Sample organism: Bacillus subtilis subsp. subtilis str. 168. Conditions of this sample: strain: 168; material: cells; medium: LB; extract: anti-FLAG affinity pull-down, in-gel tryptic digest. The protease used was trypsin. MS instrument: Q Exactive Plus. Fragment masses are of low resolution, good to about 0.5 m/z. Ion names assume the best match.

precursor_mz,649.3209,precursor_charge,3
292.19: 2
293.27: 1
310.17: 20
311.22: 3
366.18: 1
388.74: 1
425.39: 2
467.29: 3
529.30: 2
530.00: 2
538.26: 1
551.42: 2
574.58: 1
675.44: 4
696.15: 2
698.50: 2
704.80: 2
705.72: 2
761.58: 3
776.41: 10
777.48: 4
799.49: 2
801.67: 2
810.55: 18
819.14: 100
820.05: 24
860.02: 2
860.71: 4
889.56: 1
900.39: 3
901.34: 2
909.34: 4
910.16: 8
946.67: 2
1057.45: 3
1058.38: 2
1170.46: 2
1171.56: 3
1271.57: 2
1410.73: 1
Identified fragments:
310.17: y2 +YK
425.39: y3 +D
675.44: y5 +HI
776.41: y6 +T
889.56: y7 +I
860.02: y14++
909.34: y15++ +V
799.49: b6
1057.45: b9 +SNG
1271.57: b11 +IT
761.58: b13++ +HI
819.14: b14++ +D
292.19: y2-H2O
777.48: y6 iso1
1058.38: b9 iso1
Best match: KVC[Carbamidomethyl]YFTSNGITHIDYK (99%)
Mods: carbamidomethylation on C3
Elemental formula: C88H132N22O26S
Calculated monoisotopic mass: 1944.9404 Da
Precursor mass error: +0.2 ppm
Explained intensity: 63%
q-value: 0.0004
From protein: Small ribosomal subunit protein bS18 (rpsR, P21475)
Location: 14-29
Taxon: Bacillus subtilis
Measured neutral mass: 1944.941 Da
Order not fixed by the main ion series: C3-T6, S7-G9, H12-I13, Y15-K16